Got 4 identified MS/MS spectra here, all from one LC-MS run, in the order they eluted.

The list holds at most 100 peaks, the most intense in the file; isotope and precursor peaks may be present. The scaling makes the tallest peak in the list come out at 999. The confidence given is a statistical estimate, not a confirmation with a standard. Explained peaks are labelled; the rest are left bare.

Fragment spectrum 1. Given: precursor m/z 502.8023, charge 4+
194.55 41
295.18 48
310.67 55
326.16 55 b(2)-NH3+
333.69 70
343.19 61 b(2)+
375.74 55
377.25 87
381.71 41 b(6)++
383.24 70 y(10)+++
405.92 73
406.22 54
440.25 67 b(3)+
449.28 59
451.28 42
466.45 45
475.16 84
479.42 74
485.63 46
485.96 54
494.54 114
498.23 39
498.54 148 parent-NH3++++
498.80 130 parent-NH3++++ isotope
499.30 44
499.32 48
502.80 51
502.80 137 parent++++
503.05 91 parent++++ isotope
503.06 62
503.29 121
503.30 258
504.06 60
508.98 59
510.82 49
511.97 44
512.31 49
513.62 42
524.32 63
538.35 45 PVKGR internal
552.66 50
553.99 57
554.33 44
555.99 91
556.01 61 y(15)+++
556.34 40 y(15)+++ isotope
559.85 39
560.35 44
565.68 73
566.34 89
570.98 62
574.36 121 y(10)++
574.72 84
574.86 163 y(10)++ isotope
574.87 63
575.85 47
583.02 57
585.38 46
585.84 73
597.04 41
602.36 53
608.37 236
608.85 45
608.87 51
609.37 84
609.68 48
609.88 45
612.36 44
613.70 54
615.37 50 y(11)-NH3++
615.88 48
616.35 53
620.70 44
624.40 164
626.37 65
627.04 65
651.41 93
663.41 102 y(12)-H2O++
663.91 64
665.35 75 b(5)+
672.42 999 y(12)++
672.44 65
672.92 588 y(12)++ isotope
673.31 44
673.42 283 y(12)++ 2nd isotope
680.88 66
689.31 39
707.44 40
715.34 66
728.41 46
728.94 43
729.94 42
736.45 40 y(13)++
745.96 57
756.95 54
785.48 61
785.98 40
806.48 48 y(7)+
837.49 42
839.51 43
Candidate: WRPPQPVKGRVVRASFK
Estimated confidence: 90%
Molecular formula: C93H150N30O20; Backbone bonds with an ion: 7 of 16; Protein: Carbonic anhydrase 3 (Ca3, P16015); Position in protein: 244-260

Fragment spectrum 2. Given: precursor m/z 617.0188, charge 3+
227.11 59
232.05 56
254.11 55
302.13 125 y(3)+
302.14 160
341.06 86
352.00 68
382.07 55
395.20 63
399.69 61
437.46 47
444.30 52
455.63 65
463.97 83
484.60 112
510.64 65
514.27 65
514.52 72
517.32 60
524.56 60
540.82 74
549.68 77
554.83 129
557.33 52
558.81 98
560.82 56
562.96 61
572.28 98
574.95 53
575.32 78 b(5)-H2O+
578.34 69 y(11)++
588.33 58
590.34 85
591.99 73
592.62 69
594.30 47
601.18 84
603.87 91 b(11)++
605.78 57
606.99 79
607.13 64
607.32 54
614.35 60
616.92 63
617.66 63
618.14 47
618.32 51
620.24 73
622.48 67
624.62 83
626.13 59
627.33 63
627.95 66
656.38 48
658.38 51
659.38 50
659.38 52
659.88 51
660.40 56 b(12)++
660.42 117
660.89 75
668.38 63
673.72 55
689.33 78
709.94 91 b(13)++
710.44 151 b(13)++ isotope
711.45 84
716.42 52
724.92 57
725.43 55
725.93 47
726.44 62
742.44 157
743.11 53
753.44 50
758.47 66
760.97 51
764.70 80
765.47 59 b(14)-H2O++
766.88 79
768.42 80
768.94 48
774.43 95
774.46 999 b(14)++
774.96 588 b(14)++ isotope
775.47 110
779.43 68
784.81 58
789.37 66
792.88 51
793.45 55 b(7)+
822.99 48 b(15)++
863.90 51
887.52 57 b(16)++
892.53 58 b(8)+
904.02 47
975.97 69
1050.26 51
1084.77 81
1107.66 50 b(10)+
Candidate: LVHKDTVVKSVIVEPEG
Estimated confidence: 99%
Molecular formula: C83H141N21O26; Backbone bonds with an ion: 10 of 16; Protein: Pregnancy zone protein (Pzp, Q61838); Position in protein: 905-921

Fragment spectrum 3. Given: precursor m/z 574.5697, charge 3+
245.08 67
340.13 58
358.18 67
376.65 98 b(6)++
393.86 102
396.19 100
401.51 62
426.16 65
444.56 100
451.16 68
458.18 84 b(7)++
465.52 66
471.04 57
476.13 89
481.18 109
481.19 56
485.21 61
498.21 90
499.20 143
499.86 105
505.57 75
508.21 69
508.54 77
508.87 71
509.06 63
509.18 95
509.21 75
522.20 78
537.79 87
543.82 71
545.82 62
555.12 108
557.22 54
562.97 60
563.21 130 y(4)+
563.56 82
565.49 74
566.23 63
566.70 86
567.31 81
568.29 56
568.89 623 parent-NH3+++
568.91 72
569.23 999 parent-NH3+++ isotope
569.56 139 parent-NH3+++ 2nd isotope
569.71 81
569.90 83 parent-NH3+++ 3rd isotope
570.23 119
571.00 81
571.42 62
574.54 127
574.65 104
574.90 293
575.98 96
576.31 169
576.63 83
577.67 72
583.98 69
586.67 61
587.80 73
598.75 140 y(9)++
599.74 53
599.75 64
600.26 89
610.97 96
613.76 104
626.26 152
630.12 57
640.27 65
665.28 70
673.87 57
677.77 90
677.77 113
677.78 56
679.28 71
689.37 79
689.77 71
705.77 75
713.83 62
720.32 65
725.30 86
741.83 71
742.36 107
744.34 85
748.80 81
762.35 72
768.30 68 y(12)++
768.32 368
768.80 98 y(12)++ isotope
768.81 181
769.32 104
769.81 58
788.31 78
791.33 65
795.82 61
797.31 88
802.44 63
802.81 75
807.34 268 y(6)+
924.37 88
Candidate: WSDHPEYPFHDEY
Estimated confidence: 90%
Molecular formula: C81H96N18O25; Backbone bonds with an ion: 5 of 12; Protein: Aldo-keto reductase family 1 member D1 (Akr1d1, Q8VCX1); Position in protein: 313-325

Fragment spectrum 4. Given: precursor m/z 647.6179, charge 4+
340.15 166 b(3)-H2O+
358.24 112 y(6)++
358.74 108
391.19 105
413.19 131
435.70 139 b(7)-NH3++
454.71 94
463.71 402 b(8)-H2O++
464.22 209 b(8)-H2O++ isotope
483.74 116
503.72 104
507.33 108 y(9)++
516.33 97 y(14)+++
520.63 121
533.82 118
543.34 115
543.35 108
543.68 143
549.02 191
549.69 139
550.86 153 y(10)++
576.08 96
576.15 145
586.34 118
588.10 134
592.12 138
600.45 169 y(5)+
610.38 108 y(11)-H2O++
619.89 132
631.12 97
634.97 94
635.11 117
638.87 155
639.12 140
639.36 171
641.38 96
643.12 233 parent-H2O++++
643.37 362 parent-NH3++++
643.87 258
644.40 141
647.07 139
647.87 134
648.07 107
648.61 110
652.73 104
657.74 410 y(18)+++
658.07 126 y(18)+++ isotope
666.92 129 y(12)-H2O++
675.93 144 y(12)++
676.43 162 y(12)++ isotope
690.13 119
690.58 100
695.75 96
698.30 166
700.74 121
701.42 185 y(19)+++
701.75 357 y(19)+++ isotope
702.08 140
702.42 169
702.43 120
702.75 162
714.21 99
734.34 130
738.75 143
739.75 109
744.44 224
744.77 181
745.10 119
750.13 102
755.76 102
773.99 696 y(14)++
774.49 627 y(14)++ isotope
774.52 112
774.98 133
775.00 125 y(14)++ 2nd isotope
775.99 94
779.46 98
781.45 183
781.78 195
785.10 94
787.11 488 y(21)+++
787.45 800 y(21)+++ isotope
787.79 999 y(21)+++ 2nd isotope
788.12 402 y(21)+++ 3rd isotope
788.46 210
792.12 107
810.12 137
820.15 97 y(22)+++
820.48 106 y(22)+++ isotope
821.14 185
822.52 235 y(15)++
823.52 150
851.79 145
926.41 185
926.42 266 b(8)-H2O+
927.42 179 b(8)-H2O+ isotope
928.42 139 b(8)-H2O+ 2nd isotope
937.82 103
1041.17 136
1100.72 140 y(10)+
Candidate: EVEQMRNGPPVIHSGIKDLKVLK
Estimated confidence: 99%
Molecular formula: C114H195N33O33S; Backbone bonds with an ion: 11 of 22; Protein: Uricase (Uox, P25688); Position in protein: 142-164

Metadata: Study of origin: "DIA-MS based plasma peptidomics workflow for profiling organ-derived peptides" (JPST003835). Source organism: Mus musculus. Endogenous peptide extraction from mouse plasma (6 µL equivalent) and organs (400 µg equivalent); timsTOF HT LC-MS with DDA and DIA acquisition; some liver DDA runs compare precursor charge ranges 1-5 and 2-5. Conditions of this sample: material: liver; extract: endogenous peptide extract. Sample preparation did not include digestion with a protease. Data were collected on timsTOF HT.